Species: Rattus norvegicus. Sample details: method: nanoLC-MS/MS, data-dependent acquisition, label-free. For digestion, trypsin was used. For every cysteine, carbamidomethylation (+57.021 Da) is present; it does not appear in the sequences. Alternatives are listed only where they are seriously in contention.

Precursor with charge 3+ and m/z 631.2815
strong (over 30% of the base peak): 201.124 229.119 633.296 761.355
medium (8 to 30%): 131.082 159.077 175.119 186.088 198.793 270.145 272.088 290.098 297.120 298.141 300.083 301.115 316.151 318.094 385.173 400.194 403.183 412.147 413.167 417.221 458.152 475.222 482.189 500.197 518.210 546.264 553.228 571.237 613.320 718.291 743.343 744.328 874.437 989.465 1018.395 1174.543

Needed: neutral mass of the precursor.
By the relation M = (m/z − 1.00728) × 3, M is 1890.823 Da.

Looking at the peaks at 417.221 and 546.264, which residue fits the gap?
The residue mass of glutamate (E) is 129.043, which matches the gap of 129.043.

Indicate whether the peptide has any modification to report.
No, none to report.

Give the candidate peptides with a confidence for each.
SADDSLEGQDLQSENQR
Confidence: 99%
Close rivals: none found

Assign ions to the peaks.
131.082	a2
159.077	b2
175.119	y1
186.088	GQ internal
201.124	SL internal
229.119	DL internal
298.141	DSL-H2O internal
300.083	DDS-H2O internal
301.115	GQD internal
316.151	DSL internal
318.094	DDS internal
400.194	y3-NH3
417.221	y3
458.152	b5-H2O
546.264	y4
571.237	b6-H2O
633.296	y5
718.291	b7
743.343	y6-H2O
744.328	y6-NH3
761.355	y6
874.437	y7
989.465	y8
1018.395	b10
1174.543	y10